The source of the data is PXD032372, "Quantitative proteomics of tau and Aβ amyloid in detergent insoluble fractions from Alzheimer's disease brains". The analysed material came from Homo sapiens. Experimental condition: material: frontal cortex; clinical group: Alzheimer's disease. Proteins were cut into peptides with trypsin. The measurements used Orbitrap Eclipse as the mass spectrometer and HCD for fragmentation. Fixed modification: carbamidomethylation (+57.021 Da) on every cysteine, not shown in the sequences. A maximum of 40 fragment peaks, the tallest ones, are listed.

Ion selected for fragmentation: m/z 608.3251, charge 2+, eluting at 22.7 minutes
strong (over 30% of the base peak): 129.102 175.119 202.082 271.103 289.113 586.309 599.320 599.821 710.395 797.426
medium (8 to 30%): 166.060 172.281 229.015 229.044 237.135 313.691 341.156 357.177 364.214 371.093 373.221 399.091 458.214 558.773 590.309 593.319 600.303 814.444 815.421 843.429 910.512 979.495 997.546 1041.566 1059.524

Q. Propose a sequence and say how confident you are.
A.
  SNSLSTPRPTR [99%]

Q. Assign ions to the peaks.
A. 175.119 (y1) | 202.082 (b2) | 271.103 (b3-H2O) | 289.113 (b3) | 313.691 (y5^2) | 364.214 (y6^2) | 373.221 (y3) | 599.320 (precursor-H2O^2) | 599.821 (precursor-H2O^2+i) | 710.395 (y6-NH3) | 797.426 (y7-NH3) | 814.444 (y7) | 843.429 (b8) | 910.512 (y8-NH3) | 997.546 (y9-NH3)

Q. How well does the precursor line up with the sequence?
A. The expected m/z is 608.3257, making the error -0.9 ppm.

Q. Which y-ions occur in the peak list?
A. y1, y3, y5, y6 and y7.

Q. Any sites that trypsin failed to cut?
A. Missed cleavages: none.